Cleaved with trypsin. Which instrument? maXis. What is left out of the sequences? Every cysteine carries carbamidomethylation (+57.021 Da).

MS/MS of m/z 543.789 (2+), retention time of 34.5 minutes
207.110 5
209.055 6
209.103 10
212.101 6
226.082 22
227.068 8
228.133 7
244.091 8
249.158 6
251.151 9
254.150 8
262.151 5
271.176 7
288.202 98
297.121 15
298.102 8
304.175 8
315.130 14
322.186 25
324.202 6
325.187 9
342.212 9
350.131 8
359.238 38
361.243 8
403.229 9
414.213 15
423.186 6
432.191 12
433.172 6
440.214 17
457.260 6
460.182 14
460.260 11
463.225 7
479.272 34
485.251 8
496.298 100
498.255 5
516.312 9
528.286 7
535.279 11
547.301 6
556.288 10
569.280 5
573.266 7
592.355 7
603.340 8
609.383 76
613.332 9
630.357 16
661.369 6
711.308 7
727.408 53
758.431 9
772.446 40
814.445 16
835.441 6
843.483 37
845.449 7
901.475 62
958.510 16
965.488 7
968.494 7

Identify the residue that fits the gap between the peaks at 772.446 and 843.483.
Spacing 71.037 -> alanine (A), residue mass 71.037.

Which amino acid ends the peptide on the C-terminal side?
R, that is, arginine.

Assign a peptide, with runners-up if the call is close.
QDAYIHAIR (very high, 99%)

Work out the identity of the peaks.
m/z 496.298: y4
m/z 288.202: y2
m/z 609.383: y5
m/z 772.446: y6
m/z 359.238: y3
m/z 843.483: y7
m/z 479.272: y4-NH3
m/z 322.186: internal IHA
m/z 226.082: b2-H2O
m/z 958.510: y8
m/z 414.213: internal YIH
m/z 297.121: b3-H2O
m/z 460.182: b4-H2O
m/z 315.130: b3
m/z 535.279: precursor-NH3²⁺
m/z 209.103: internal HA
m/z 342.212: y3-NH3
m/z 251.151: internal IH
m/z 298.102: b3-NH3
m/z 244.091: b2
m/z 485.251: internal AYIH
m/z 227.068: b2-NH3
m/z 711.308: b6-NH3
m/z 271.176: y2-NH3
m/z 592.355: y5-NH3
m/z 573.266: b5-H2O

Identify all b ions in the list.
b2 and b3.